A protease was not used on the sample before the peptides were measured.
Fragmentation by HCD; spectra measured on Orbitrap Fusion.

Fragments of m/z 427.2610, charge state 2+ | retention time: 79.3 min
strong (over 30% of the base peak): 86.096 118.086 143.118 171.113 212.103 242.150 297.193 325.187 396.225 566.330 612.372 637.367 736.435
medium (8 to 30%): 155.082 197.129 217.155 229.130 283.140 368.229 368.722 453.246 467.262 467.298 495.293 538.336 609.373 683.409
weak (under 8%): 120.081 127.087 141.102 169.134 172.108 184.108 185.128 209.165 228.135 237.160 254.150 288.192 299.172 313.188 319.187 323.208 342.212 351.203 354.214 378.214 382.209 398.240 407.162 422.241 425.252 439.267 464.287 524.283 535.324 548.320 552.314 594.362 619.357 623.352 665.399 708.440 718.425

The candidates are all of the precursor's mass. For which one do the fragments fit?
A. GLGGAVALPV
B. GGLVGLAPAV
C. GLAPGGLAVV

Answer C: GLAPGGLAVV.

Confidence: 0.99
Matched peaks:
y1 +V 118.086
y2 +V 217.155
y3 +A 288.192
y7 612.372
y8 +A 683.409
b2 +GL 171.113
b3 +A 242.150
b5 +PG 396.225
b6 +G 453.246
b7 +L 566.330
b8 +A 637.367
b9 +V 736.435
b5-18 378.214
b7-18 548.320
b8-18 619.357
b9-18 718.425
a2 143.118
a5 368.229
a6 425.252
a7 538.336
a8 609.373
a9 708.440
PG-28 internal 127.087
PG internal 155.082
LA internal 185.128
PGG internal 212.103
GGL internal 228.135
APGG internal 283.140
GGLA internal 299.172
PGGL internal 325.187
PGGLAV internal 495.293
immonium L/I 86.096